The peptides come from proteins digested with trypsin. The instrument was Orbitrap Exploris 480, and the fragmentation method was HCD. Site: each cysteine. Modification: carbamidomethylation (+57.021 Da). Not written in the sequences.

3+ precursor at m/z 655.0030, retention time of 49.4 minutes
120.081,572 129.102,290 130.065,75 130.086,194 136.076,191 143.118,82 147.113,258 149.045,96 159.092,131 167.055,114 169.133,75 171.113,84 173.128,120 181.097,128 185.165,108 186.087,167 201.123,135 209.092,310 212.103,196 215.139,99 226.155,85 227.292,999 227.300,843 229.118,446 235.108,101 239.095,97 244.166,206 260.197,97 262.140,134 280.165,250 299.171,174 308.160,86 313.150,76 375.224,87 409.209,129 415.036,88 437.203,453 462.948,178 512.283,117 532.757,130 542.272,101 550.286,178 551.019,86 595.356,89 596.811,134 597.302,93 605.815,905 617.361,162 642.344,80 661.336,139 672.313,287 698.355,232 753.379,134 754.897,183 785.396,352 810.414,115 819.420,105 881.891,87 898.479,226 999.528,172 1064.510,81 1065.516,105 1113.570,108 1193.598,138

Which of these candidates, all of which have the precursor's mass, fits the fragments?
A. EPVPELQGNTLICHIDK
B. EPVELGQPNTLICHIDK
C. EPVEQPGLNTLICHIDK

Result: B, EPVELGQPNTLICHIDK.

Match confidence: 99%
Explained peaks: 147.113: y1, 262.140: y2, 375.224: y3, 512.283: y4, 672.313: y5, 785.396: y6, 898.479: y7, 999.528: y8, 1113.570: y9, 605.815: y10^2, 698.355: y12^2, 754.897: y13^2, 819.420: y14^2, 753.379: b7, 1065.516: b10, 129.102: y1-18, 130.086: y1-17, 1193.598: y10-17, 596.811: y10-18^2, 597.302: y10-17^2, 661.336: y11-17^2, 810.414: y14-18^2, 209.092: b2-18, 308.160: b3-18, 437.203: b4-18, 550.286: b5-18, 143.118: internal LG-28, 171.113: internal LG, 186.087: internal GQ, 201.123: internal VE-28, 212.103: internal PN, 215.139: internal TL, 229.118: internal VE, 299.171: internal LGQ, 313.150: internal PNT